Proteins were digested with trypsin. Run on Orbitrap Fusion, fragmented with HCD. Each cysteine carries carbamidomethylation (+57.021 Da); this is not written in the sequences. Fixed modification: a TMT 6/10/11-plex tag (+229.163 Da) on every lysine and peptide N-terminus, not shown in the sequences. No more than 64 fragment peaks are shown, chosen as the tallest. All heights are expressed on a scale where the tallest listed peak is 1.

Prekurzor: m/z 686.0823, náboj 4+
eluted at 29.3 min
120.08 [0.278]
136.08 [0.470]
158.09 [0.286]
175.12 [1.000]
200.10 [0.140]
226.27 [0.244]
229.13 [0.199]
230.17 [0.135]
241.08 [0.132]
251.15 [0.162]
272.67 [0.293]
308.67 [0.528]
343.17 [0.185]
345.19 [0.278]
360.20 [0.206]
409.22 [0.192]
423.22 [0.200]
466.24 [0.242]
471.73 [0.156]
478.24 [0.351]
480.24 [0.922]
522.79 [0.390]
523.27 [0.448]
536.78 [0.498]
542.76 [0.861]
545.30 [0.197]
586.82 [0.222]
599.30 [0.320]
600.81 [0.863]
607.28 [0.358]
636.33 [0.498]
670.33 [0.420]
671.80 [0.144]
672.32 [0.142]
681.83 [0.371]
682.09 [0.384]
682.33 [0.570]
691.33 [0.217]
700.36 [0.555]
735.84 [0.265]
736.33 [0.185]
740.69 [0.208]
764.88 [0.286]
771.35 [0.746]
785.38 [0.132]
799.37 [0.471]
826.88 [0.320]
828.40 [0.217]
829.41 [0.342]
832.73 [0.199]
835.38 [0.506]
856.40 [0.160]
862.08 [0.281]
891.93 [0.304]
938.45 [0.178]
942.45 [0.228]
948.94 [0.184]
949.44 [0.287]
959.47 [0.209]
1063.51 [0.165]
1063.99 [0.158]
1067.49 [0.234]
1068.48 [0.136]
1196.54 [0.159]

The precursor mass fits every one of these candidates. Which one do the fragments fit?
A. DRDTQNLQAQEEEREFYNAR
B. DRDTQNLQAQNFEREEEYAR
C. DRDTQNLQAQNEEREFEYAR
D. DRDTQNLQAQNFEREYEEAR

A (DRDTQNLQAQEEEREFYNAR).

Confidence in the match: 99%
Assigned peaks: imm(F) 120.08; imm(Y) 136.08; y1-NH3 158.09; y1 175.12; QA internal 200.10; y2-NH3 229.13; cleaved tag 230.17; b2++ 251.15; b3++ 308.67; y3-NH3 343.17; b1 345.19; y3 360.20; b5++ 423.22; b6-NH3++ 471.73; y7++ 478.24; b6++ 480.24; b7++ 536.78; y8++ 542.76; b3-NH3 599.30; b8++ 600.81; y9++ 607.28; b9++ 636.33; y5 670.33; y10++ 671.80; prec-NH3++++ 681.83; b15+++ 691.33; b10++ 700.36; y11++ 735.84; b11++ 764.88; y12++ 771.35; y6 799.37; b5-NH3 828.40; b12++ 829.41; b18+++ 832.73; y13++ 835.38; b19+++ 856.40; y14++ 891.93; y7-NH3 938.45; b6-NH3 942.45; y15++ 948.94; y15++ iso1 949.44; b6 959.47; y17++ 1063.51; y8-NH3 1067.49; y9-NH3 1196.54